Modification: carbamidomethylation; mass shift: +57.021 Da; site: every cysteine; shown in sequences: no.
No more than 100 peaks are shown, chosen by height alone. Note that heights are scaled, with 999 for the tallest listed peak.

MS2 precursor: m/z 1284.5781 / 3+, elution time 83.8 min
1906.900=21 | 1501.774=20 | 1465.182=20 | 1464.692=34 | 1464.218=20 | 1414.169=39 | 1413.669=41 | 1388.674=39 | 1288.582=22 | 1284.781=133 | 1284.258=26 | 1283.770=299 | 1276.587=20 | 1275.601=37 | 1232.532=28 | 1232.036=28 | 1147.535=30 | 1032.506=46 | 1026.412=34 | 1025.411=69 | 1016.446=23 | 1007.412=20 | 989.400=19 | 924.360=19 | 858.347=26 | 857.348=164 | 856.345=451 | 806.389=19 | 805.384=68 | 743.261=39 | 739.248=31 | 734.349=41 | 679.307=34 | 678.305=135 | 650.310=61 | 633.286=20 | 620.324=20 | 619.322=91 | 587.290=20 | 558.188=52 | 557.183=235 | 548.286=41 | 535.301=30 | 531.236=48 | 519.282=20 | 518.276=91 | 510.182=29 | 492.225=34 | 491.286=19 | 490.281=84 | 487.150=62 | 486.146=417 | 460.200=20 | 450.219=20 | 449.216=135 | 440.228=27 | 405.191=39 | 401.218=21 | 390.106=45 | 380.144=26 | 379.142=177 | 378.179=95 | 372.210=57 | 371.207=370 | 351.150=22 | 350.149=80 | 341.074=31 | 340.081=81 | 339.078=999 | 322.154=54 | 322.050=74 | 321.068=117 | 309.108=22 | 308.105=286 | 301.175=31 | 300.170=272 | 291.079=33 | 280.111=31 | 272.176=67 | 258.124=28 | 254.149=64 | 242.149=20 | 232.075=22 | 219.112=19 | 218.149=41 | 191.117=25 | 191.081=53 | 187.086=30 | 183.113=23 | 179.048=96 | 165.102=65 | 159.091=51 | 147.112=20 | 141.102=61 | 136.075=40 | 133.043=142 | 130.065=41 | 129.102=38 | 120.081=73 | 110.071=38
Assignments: [(133.043, "imm C(cam)"), (449.216, "y4"), (378.179, "y3"), (619.322, "y6"), (350.149, "b2"), (1025.411, "b8"), (805.384, "y8"), (322.154, "a2"), (159.091, "imm W"), (1032.506, "y10"), (390.106, "internal CND"), (734.349, "y7"), (218.149, "y2"), (1413.669, "y27²⁺"), (548.286, "y5"), (136.075, "imm Y"), (1414.169, "y27²⁺+i"), (1388.674, "y13"), (129.102, "y1-H2O"), (110.071, "imm H"), (1275.601, "y12"), (1026.412, "b8+i"), (739.248, "b5"), (1147.535, "y11"), (510.182, "b3"), (1232.036, "b22²⁺"), (1232.532, "b22²⁺+i"), (1284.258, "precursor³⁺"), (1016.446, "b18²⁺"), (1288.582, "b23²⁺"), (351.150, "b2+i"), (1906.900, "y18"), (1007.412, "b8-H2O"), (1501.774, "y14"), (450.219, "y4+i"), (620.324, "y6+i"), (242.149, "internal AVA"), (147.112, "y1"), (806.389, "y8+i"), (924.360, "b7")]
Call: YWCNDGKTPGAVNACHLSCSALLQDNIADAVACAK with an M+1 precursor
Match confidence: 85%
Other candidates: none of these, probability 15%
Elemental formula: C161H252N48O54S4; Calculated monoisotopic mass: 3849.7331 Da; Species: Homo sapiens; Measured neutral mass: 3850.712 Da (M+1 peak); Order taken from the database: Y1-W2, N4-D5, G6-K7, P9-L17, C19-A21, N26-I27

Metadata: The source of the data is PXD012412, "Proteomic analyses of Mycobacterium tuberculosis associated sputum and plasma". Species in the dataset: Mycobacterium tuberculosis and Homo sapiens. Proteomic survey of sputum and blood plasma from people with active tuberculosis, latent tuberculosis and healthy individuals, aiming to find biomarkers that distinguish infection outcomes. Recorded for this sample: extract: FASP tryptic digest. Digested with trypsin. The measurements used Q Exactive as the mass spectrometer and HCD for fragmentation.